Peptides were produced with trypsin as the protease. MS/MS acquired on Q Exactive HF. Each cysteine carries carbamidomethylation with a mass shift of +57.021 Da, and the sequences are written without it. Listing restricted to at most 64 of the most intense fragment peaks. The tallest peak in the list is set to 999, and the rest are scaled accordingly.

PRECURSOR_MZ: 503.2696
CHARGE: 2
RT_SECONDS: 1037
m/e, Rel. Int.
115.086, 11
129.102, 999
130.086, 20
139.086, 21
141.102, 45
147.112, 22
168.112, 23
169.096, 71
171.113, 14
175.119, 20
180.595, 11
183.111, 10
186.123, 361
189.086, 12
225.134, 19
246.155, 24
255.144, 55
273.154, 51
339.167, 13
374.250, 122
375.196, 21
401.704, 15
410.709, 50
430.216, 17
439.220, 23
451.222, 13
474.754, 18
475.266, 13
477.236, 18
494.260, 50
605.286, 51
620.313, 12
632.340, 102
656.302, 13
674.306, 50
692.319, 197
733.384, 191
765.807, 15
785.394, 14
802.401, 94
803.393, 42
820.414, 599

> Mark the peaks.
- y_1+ +K, 147.112
- y_3+ +AR, 374.250
- y_5+ +EE, 632.340
- y_6+ +T, 733.384
- y_7+ +S, 820.414
- y_7++, 410.709
- y_8++ +K, 474.754
- b_2+ +GK, 186.123
- b_3+ +S, 273.154
- b_8++, 430.216
- y_1-H2O+, 129.102
- y_1-NH3+, 130.086
- y_7-H2O+, 802.401
- y_7-NH3+, 803.393
- y_7-H2O++, 401.704
- b_2-H2O+, 168.112
- b_2-NH3+, 169.096
- b_3-H2O+, 255.144
- precursor-H2O++, 494.260
- internal-ST, 189.086

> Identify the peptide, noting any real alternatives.
GKSTEEARK
Estimated confidence: 99%

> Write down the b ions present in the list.
b2, b3 and b8.